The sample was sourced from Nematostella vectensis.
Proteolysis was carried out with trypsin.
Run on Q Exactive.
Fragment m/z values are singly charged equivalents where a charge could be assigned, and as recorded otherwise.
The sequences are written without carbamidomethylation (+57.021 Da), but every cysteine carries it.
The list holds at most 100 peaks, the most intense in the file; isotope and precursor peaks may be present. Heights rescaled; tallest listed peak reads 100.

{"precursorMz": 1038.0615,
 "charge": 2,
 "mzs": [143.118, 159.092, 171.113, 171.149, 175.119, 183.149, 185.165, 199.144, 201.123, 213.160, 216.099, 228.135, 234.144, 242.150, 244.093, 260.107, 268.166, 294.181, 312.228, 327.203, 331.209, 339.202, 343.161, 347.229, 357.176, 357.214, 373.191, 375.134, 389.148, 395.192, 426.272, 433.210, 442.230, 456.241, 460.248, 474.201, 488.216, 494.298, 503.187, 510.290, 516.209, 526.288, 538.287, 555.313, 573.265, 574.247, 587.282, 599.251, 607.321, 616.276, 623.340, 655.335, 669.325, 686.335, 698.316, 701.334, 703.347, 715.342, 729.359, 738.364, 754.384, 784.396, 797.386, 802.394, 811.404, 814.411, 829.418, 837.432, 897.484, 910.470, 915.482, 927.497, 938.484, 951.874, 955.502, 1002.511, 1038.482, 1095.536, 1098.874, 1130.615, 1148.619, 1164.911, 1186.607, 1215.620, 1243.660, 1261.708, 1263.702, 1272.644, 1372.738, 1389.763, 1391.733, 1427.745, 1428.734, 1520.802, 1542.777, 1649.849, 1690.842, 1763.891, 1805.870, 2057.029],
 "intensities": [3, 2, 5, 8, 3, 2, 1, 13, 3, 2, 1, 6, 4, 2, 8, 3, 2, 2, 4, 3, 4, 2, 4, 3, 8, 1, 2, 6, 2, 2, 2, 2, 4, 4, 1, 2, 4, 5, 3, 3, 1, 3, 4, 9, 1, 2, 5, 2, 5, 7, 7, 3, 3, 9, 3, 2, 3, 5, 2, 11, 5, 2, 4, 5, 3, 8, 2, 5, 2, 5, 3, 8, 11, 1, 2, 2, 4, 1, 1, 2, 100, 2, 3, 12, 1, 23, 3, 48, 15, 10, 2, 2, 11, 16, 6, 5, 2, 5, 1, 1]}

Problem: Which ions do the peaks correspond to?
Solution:
ion	m/z
y10	1148.619
y11	1261.708
y13	1520.802
y12-NH3	1372.738
b2	199.144
y8	938.484
y6	738.364
y12	1389.763
b5	555.313
int(INE)	357.176
int(NE)	244.093
b7	814.411
a2	171.149
b8	927.497
y5	623.340
int(IN)	228.135
int(NEM)	375.134
y4	494.298
y14	1649.849
y15	1763.891
b8-NH3	910.470
y7	837.432
int(INEM)	488.216
b3	312.228
b7-NH3	797.386
y2	234.144
b5-NH3	538.287
b6-NH3	669.325
int(MQ)	260.107
int(VIN)	327.203
y3	347.229
y9 2+	526.288
int(TV)	201.123
b4	426.272
int(MQL)	373.191
int(VI)	213.160
int(EMQ)	389.148
int(QL)	242.150
y10-H2O	1130.615
int(QLP)	339.202
int(NE-CO)	216.099
int(VI-CO)	185.165

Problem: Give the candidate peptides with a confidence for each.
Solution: VVINEMQLPITVDEFLSK (prob. 0.99)

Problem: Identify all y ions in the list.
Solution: y2, y3, y4, y5, y6, y7, y8, y9, y10, y11, y12, y13, y14 and y15.

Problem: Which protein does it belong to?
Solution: pseudouridine 5'-phosphatase (NEMVEDRAFT_v1g191239, A7SM45), residues 61 to 78.